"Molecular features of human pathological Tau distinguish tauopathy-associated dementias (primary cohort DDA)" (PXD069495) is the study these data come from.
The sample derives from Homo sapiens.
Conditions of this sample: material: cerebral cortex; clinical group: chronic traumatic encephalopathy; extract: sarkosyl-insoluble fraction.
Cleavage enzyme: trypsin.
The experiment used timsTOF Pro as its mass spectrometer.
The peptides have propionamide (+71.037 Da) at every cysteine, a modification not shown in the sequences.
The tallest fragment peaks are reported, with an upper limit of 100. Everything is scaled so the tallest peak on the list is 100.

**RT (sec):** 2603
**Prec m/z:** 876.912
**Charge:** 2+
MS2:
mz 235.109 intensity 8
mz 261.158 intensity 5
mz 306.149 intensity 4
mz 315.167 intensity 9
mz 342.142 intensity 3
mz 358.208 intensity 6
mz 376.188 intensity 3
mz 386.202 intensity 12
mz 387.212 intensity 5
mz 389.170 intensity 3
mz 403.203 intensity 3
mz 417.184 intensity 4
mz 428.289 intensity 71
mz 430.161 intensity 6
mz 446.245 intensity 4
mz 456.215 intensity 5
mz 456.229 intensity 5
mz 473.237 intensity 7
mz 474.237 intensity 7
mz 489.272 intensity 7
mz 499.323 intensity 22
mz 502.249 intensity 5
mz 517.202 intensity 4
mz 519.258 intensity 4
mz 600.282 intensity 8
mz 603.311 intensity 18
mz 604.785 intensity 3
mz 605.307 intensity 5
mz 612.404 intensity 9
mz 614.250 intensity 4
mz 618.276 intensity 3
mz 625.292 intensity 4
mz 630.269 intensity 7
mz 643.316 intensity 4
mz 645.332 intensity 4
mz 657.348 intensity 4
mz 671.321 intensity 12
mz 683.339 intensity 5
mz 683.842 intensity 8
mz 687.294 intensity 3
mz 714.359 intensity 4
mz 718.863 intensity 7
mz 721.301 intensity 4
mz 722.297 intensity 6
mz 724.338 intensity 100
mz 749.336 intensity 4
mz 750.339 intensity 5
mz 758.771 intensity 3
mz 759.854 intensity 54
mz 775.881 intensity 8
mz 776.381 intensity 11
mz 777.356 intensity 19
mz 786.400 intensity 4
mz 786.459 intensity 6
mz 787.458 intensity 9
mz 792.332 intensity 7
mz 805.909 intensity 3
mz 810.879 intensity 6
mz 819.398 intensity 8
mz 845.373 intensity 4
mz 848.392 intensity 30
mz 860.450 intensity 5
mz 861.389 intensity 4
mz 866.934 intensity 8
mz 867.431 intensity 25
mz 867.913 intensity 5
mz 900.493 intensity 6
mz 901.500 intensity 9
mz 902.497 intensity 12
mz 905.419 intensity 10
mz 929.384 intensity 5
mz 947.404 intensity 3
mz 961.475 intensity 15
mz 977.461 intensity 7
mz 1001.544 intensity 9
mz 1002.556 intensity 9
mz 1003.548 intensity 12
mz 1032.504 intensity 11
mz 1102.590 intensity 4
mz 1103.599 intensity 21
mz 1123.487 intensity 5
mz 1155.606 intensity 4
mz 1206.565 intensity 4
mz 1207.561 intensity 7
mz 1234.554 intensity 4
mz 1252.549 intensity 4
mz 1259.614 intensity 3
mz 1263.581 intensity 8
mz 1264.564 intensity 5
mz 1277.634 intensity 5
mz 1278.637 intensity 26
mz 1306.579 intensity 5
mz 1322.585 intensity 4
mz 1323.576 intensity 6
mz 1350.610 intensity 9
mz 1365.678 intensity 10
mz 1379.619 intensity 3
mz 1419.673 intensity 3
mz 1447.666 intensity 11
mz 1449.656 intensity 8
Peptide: AYAPSGCAIACGGLDNK, almost certain
Modified residues: only the fixed ones; Molecular formula: C73H117N21O25S2; Calculated monoisotopic mass: 1751.7971 Da; Explained intensity: 37%; Bond coverage: 13 of 16; Protein: Guanine nucleotide-binding protein subunit beta-5 (GNB5, O14775); Location: 154-170; Species: Homo sapiens; Neutral mass: 1751.809 Da; Termini: one end was not made by the enzyme; Order not shown by the fragments: A1-Y2, N16-K17
Ions assigned: b2 = 235.109, y2 = 261.158, b3 = 306.149, y3 = 376.188, b4 = 403.203, y4 = 489.272, internal PSGCAI = 600.282, y6 = 603.311, b7 = 721.301, y14^2 = 724.338, y15^2 = 759.854, y7 = 777.356, b8 = 792.332, y8 = 848.392, precursor-18^2 = 867.913, b9 = 905.419, y9 = 961.475, y10 = 1032.504, y11 = 1206.565, y12 = 1263.581, b13 = 1264.564, y13 = 1350.610, y14 = 1447.666